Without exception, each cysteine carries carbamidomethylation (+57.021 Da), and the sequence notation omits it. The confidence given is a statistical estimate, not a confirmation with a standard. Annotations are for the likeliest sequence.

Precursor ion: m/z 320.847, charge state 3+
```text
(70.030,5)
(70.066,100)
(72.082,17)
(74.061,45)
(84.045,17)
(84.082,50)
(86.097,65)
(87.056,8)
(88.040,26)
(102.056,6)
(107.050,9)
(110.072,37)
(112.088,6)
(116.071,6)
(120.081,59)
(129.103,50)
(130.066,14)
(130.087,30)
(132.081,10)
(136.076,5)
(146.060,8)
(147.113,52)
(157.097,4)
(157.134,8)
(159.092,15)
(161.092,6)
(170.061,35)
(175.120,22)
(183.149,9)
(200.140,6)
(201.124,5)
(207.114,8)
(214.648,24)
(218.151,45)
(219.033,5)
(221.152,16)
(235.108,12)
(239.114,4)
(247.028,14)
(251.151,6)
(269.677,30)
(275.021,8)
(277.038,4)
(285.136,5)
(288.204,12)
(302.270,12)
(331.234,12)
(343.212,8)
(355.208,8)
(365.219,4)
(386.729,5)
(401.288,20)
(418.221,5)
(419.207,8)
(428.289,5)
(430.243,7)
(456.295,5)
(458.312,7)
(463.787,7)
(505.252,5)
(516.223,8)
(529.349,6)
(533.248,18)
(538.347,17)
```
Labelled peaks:
175.120 → y1 +R
288.204 → y2 +L
401.288 → y3 +L
538.347 → y4 +H
269.677 → y4 2+
343.212 → y5 2+ +F
386.729 → y6 2+ +S
430.243 → y7 2+ +S
74.061 → a1
161.092 → a2
86.097 → imm L/I
110.072 → imm H
112.088 → imm R-NH3
120.081 → imm F
Matches:
* TSSFHLLR (0.99)
Mods: none | Elemental formula: C43H69N13O12 | Calculated monoisotopic mass: 959.5189 Da | Bond coverage: 7 of 7

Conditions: Organism of origin: Homo sapiens. Sample conditions: time: 1 h; method: label-free. Digested with trypsin. Method used for fragmentation: HCD.